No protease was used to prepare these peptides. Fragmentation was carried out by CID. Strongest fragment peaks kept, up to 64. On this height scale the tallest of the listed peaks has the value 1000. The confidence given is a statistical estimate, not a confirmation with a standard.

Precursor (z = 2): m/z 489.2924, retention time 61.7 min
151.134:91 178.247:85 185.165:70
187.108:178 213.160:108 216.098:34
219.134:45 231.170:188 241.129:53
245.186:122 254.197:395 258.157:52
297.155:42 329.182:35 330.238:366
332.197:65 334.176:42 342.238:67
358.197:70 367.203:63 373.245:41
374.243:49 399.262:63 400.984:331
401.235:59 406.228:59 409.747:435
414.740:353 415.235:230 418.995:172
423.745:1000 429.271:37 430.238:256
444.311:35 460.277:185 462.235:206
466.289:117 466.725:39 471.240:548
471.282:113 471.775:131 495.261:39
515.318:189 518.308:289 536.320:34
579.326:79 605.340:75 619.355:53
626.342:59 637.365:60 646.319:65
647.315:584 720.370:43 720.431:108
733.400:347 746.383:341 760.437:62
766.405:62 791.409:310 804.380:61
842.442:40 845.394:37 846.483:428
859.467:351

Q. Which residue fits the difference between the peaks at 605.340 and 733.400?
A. The gap equals 128.060 and corresponds to glutamine (Q), which has a residue mass of 128.059.

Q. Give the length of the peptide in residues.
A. 8 amino acid residues.

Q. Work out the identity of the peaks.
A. 245.186 -> y2; 373.245 -> y3; 460.277 -> y4; 720.431 -> y6; 258.157 -> b2; 518.308 -> b4; 605.340 -> b5; 733.400 -> b6; 367.203 -> b6^2; 846.483 -> b7; 423.745 -> b7^2; 241.129 -> b2-NH3; 358.197 -> b6-H2O^2; 414.740 -> b7-H2O^2; 415.235 -> b7-NH3^2; 329.182 -> internal LSQ

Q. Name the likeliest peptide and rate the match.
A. TRFLSQLL (very strong)
Further peaks fit a co-eluting peptide: GLYQGQVLV, charge 2, m/z 488.78; its peaks: 231.170 -> y2; 330.238 -> y3; 334.176 -> b3; 462.235 -> b4; 515.318 -> y5; 647.315 -> b6; 746.383 -> b7; 859.467 -> b8